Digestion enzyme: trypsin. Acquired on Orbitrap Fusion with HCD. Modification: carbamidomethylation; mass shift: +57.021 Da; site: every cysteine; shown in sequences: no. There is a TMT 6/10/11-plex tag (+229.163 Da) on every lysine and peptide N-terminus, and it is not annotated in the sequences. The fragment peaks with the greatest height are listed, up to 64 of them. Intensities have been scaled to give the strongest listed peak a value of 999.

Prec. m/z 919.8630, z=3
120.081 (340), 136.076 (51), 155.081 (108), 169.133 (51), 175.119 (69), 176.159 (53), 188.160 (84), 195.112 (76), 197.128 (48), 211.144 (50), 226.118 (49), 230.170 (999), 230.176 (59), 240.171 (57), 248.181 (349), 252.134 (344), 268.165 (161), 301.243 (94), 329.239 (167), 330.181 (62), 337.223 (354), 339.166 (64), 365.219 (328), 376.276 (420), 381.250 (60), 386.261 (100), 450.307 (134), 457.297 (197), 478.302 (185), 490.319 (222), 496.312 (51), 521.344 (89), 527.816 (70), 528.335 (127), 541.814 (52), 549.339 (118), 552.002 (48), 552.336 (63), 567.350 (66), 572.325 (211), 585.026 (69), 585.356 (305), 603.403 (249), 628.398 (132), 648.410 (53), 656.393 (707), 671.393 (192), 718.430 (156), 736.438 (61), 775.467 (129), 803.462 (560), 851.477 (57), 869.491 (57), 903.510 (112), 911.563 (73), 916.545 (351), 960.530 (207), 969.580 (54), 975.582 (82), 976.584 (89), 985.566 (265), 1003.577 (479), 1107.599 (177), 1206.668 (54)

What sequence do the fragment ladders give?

Precursor neutral mass is 2756.567 Da (m/z 919.8630, charge state 3+).

Beginning at water plus a proton (19.018), read the y ions from the C-terminus:
y1 376.276: +357.258 = K(+229.16)
y2 490.319: +114.043 = N
y3 603.403: +113.084 = L/I
y4 718.430: +115.027 = D
y6 903.510: +185.080 = perhaps A + N, or G + Q (order unknown)
y7 960.530: +57.020 = G
y8 1107.599: +147.069 = F
y9 1206.668: +99.069 = V
Step from the final y ion to the whole peptide (MH+): 1550.91 = a gap, left open

b series, read from the N-terminus, starting from a proton (1.007):
b1 329.239: +328.232 = V with the terminal +229.16
b2 386.261: +57.022 = G
b3 457.297: +71.036 = A
b4 528.335: +71.038 = A
b5 585.356: +57.021 = G
b6 656.393: +71.037 = A
b7 803.462: +147.069 = F
b8 916.545: +113.083 = L/I
b9 1003.577: +87.032 = S

b 1003.577 plus y 1206.668 differs from the neutral mass plus two protons by 548.34 = a gap, left open

Result: VGAAGAFLS{548.34}VFG{185.080}DLNK, incomplete where a mass is shown. L stands for leucine or isoleucine, which have the same mass.

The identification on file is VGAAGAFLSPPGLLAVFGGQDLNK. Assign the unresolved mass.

Gap 548.34 -> PPGLLA (548.332)
Gap 185.080 -> GQ (185.080)
Its calculated mass is 2756.563 Da, and the precursor gives 2756.567.

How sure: 99%
Interpreted peaks:
| m/z | ion |
|---|---|
| 120.081 | immonium F |
| 155.081 | int. PG |
| 195.112 | int. PP |
| 230.170 | cleaved tag |
| 252.134 | int. PPG |
| 268.165 | int. PGL |
| 301.243 | a1 |
| 329.239 | b1 |
| 339.166 | int. SPPG |
| 365.219 | int. PPGL |
| 376.276 | y1 |
| 381.250 | int. PGLL |
| 386.261 | b2 |
| 457.297 | b3 |
| 478.302 | int. PPGLL |
| 490.319 | y2 |
| 528.335 | b4 |
| 549.339 | int. PPGLLA |
| 567.350 | b5-H2O |
| 585.356 | b5 |
| 603.403 | y3 |
| 628.398 | a6 |
| 656.393 | b6 |
| 718.430 | y4 |
| 775.467 | a7 |
| 803.462 | b7 |
| 869.491 | y15-NH3^2 |
| 903.510 | y6 |
| 916.545 | b8 |
| 960.530 | y7 |
| 975.582 | a9 |
| 976.584 | a9 13C |
| 985.566 | b9-H2O |
| 1003.577 | b9 |
| 1107.599 | y8 |
| 1206.668 | y9 |